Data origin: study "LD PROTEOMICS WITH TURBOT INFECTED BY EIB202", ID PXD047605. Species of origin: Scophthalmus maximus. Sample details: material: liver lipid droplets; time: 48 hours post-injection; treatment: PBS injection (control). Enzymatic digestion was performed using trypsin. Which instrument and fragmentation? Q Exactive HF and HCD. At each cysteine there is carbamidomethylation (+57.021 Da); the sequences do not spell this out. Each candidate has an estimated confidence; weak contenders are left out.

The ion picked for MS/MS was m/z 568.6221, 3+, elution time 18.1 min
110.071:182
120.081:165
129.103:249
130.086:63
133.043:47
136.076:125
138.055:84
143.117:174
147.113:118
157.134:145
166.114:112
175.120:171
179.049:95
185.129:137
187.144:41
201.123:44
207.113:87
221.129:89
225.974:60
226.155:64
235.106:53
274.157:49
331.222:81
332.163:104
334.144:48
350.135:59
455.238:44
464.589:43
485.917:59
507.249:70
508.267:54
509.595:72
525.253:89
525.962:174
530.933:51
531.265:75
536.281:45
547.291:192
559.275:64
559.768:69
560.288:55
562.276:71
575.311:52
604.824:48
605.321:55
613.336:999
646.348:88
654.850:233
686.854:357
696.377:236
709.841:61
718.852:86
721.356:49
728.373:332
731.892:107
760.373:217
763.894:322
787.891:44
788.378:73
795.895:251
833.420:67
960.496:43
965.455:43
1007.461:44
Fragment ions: 175.120 is y1; 331.222 is y2; 166.114 is y2^2; 508.267 is y8^2; 613.336 is y10^2; 686.854 is y11^2; 760.373 is y12^2; 507.249 is y12^3; 795.895 is y13^2; 530.933 is y13^3; 185.129 is b2; 332.163 is b3; 604.824 is y10-NH3^2; 728.373 is y12-CH4SO^2; 763.894 is y13-CH4SO^2; 157.134 is a2; 547.291 is precursor-CH4SO^3; 531.265 is y13^3 M+1; 605.321 is y10-NH3^2 M+1
Top hit: IAM[+15.9949]M[+15.9949]PLLQAEQDRR
Confidence: confident
PTMs: oxidation on M3 and oxidation on M4
Calculated monoisotopic mass: 1702.8495 Da
Precursor error: -2.9 ppm
Residues whose order the peaks leave open: P5-L6, L7-D12